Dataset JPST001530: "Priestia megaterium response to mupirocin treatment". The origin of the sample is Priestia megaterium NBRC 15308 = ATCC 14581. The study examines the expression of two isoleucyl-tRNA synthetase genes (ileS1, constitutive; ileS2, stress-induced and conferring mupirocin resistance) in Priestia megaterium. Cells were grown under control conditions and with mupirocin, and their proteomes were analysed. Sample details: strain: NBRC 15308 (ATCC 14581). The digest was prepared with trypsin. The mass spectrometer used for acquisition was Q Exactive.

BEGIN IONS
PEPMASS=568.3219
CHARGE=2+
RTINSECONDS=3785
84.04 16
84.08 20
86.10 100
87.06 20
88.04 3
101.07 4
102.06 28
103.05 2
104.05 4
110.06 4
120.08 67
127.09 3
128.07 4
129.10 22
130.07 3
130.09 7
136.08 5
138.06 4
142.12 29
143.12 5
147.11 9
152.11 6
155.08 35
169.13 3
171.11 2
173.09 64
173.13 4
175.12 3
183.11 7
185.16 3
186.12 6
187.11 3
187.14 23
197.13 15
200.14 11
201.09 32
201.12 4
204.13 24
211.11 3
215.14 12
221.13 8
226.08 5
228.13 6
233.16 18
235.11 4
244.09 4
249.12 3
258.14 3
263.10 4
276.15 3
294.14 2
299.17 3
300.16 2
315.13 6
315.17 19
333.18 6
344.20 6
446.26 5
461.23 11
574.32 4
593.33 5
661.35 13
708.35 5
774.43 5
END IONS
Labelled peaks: 147.11 y1 | 276.15 y2 | 461.23 y4 | 574.32 y5 | 661.35 y6 | 774.43 y7 | 215.14 b2 | 129.10 y1-18 | 130.09 y1-17 | 258.14 y2-18 | 197.13 b2-18 | 344.20 b3-18 | 187.14 a2 | 84.04 Imm-E-18 | 84.08 Imm-K-17 | 86.10 Imm-L/I | 101.07 Imm-Q | 102.06 Imm-E | 120.08 Imm-F
Best hit: ITFISIGQEK
Match probability: 0.99
Chemical formula: C52H86N12O16
Precursor mass error: +0.7 ppm
Source protein: Signal transduction histidine-protein kinase/phosphatase DegS (degS, A0A0B6APV5)
Location: 274-283
Taxon: Priestia megaterium
Residues the ladder does not order: I1-T2, G7-Q8
Probably co-isolated: AENLDFLEGK, charge 2, m/z 568.29; its peaks: 201.09 b2 | 204.13 y2 | 315.13 b3 | 333.18 y3 | 446.26 y4 | 593.33 y5 | 708.35 y6